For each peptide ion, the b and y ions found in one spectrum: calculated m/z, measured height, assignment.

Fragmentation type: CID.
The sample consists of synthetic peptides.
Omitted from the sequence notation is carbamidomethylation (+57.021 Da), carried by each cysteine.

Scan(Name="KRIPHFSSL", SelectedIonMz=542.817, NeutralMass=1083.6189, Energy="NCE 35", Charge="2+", peakList={219.134: (15, "y2"), 285.203: (27, "b2"), 306.166: (5, "y3"), 316.703: (11, "b5^2"), 390.237: (99, "b6^2"), 398.287: (33, "b3"), 433.753: (100, "b7^2"), 453.234: (14, "y4"), 477.269: (96, "b8^2"), 478.769: (8, "y8^2"), 495.340: (8, "b4"), 590.293: (12, "y5"), 632.399: (90, "b5"), 687.346: (37, "y6"), 779.468: (37, "b6"), 800.430: (15, "y7"), 866.500: (5, "b7"), 956.531: (6, "y8")})

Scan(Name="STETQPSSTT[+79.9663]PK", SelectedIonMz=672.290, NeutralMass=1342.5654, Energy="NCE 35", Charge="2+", peakList={244.166: (1, "y2"), 318.130: (4, "b3"), 419.177: (9, "b4"), 425.180: (2, "y3"), 513.729: (1, "y9^2"), 547.236: (30, "b5"), 578.250: (7, "y10^2"), 613.259: (3, "y5"), 644.289: (1, "b6"), 700.291: (3, "y6"), 797.344: (100, "y7"), 919.400: (1, "b9"), 925.403: (3, "y8"), 1026.450: (9, "y9"), 1155.493: (1, "y10")})

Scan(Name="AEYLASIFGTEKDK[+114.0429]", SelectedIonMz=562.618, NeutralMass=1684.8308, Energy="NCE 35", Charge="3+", peakList={201.087: (6, "b2"), 364.150: (3, "b3"), 396.198: (1, "y6^2"), 469.733: (4, "y7^2"), 477.234: (2, "b4"), 504.278: (2, "y3"), 526.275: (2, "y8^2"), 548.271: (3, "b5"), 569.791: (1, "y9^2"), 605.309: (14, "y10^2"), 633.320: (2, "y4"), 661.851: (16, "y11^2"), 734.368: (5, "y5"), 743.383: (100, "y12^2"), 791.389: (4, "y6"), 807.904: (3, "y13^2"), 938.458: (3, "y7")})

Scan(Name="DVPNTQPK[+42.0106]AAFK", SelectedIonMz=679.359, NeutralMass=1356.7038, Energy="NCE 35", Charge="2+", peakList={365.218: (1, "y3"), 572.311: (100, "y10^2"), 655.305: (4, "b6"), 703.414: (9, "y6"), 831.472: (1, "y7"), 993.500: (1, "b9"), 1064.537: (1, "b10"), 1143.616: (2, "y10"), 1211.605: (1, "b11")})